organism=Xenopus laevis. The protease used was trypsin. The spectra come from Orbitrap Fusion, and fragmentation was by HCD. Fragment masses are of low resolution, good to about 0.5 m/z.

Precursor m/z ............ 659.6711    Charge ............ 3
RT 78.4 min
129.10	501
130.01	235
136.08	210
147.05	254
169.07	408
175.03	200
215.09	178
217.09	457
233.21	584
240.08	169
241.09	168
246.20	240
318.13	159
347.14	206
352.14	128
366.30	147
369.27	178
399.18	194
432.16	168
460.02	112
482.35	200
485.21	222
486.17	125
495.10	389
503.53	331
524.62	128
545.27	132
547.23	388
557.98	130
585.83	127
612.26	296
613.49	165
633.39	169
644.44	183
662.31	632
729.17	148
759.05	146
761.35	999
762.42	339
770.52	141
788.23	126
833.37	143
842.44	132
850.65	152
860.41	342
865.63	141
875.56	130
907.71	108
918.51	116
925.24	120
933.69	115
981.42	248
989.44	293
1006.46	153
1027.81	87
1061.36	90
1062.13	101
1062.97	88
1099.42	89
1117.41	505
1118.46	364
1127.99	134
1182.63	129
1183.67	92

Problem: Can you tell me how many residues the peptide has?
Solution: It contains 17 residues.

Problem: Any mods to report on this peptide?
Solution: No, there is none to report.

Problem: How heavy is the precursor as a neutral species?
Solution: 1975.991 Da, found by subtracting 1.00728 from the m/z and multiplying the difference by 3.

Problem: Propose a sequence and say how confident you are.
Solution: FIDHVFDDQVVDSLTVK
Confidence: 99%
Runners-up: none in contention

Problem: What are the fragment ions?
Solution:
147.05 → y1+
246.20 → y2+
347.14 → y3+
547.23 → y5+
662.31 → y6+
761.35 → y7+
860.41 → y8+
612.26 → b5+
989.44 → b8+
1117.41 → b9+
129.10 → y1-H2O+
842.44 → y8-H2O+
1099.42 → b9-H2O+
233.21 → a2+
485.21 → a4+
495.10 → b8++ or y9++
762.42 → y7+ iso1
1118.46 → b9+ iso1

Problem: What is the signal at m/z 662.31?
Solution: The peak at m/z 662.31 comes from y6+, that is, the last 6 residues (DSLTVK), charge 1+.

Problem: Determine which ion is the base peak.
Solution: m/z 761.35 represents y7+, namely the last 7 residues (VDSLTVK), charge 1+.

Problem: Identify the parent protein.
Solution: Dolichyl-diphosphooligosaccharide--protein glycosyltransferase subunit 1 (rpn1.L, Q7ZXV2), residues 343 to 359 (not unique: other genes encoding it, 1).

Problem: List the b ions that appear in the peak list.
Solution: b5, b8 and b9.